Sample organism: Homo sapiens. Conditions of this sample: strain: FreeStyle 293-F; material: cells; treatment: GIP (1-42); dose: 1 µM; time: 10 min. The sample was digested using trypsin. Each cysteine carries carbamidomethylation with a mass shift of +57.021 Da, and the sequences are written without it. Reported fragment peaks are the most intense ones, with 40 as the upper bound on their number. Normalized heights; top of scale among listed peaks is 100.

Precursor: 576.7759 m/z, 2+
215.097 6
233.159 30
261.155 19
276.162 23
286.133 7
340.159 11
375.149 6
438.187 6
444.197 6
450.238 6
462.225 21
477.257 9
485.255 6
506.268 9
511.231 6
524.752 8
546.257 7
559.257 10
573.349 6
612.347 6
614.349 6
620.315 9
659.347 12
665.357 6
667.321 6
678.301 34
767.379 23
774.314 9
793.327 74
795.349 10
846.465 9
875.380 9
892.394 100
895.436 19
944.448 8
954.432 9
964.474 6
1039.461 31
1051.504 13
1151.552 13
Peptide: LFVDTDADTR
Probability correct: 0.99
Other contenders: none
PTMs: none
Chemical formula: C49H77N13O19
Monoisotopic mass: 1151.5459 Da
Bond coverage: 6 of 9
Species: Homo sapiens
Neutral mass: 1151.537 Da
Ions assigned: y2 276.162; y4 462.225; y6 678.301; y7 793.327; y8 892.394; y9 1039.461; b2 261.155; y8-NH3++ 438.187; y9-H2O++ 511.231